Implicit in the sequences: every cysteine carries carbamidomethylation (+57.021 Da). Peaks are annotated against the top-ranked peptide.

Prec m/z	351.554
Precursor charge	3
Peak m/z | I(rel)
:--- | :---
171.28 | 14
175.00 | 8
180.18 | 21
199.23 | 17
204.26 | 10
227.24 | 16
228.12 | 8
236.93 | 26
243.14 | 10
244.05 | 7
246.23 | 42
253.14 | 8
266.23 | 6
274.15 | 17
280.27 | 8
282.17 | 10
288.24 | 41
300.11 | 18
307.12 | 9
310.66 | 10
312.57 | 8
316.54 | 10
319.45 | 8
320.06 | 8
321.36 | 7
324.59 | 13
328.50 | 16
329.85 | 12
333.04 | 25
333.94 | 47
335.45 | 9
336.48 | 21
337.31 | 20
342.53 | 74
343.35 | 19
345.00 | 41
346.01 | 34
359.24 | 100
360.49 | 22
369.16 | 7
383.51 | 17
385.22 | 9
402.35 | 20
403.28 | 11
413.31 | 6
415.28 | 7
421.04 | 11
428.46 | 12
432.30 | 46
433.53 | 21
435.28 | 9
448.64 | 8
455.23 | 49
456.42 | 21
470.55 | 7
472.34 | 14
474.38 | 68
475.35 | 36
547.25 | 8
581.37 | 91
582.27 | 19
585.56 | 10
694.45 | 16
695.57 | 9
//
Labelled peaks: y1 at 175.00, y2 at 246.23, y3 at 359.24, y4 at 472.34, y4(2+) at 236.93, b2 at 243.14, b5 at 581.37, b6 at 694.45, b5 13C at 582.27, b6 13C at 695.57
Interpretation: EIPKLLP(+15.99)AR [confident, 98%]
PTMs: oxidation on P7
Theoretical neutral mass: 1051.6390 Da
Measured neutral mass: 1051.640 Da
Stretches of unproven order: E1-I2, P3-L5

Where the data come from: Sample organism: Homo sapiens. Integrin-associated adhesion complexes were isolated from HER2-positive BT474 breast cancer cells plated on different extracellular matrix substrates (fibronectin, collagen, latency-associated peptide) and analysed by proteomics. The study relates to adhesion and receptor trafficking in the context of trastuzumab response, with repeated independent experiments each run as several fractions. Isolated adhesion complexes digested to peptides; nanoACQUITY UPLC with 0.1% formic acid/acetonitrile gradient, LTQ-Orbitrap XL, Orbitrap MS at 30,000 resolution, top-12 ion trap MS/MS, dynamic exclusion. Experimental condition: strain: BT474; material: isolated integrin-associated adhesion complexes. Fragment masses are of low resolution, good to about 0.5 m/z.